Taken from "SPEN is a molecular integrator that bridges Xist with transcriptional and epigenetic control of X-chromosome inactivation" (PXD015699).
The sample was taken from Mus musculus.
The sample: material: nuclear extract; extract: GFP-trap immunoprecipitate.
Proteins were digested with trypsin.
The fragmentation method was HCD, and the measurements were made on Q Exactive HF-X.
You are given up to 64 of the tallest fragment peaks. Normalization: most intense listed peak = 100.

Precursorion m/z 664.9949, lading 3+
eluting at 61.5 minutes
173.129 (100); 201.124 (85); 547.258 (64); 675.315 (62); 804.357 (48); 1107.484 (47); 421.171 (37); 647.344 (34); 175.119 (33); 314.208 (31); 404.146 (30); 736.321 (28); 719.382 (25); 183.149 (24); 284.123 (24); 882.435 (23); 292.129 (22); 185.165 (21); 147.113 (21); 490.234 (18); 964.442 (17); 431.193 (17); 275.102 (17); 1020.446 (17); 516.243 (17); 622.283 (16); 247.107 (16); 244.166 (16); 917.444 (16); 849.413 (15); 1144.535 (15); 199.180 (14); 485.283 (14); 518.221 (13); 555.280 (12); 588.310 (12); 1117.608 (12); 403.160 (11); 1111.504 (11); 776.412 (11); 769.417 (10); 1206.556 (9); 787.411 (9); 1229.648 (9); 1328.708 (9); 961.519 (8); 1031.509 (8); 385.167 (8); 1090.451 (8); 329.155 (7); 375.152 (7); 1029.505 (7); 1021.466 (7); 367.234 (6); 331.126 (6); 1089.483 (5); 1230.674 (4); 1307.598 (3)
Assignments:
a_2: 173.13
y_1: 175.12
b_2: 201.12
b_3: 314.21
y_6-18^2: 329.16
internal-ASDT: 375.15
y_4: 490.23
y_5: 547.26
y_6: 675.32
b_8: 787.41
y_7: 804.36
y_8: 917.44
y_9: 1020.45
y_10-18: 1089.48
y_10-17: 1090.45
y_10: 1107.48
y_11: 1206.56
y_12: 1307.60
Likeliest peptide: TVLVASDTVSCLEQGNNSR [very strong]
Formula: C80H137N25O32S | Error: +2.3 ppm | Explained intensity: 47% | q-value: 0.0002 | Protein: Chromosome-associated kinesin KIF4 (Kif4, P33174) | Taxon: Mus musculus | Measured neutral mass: 1991.963 Da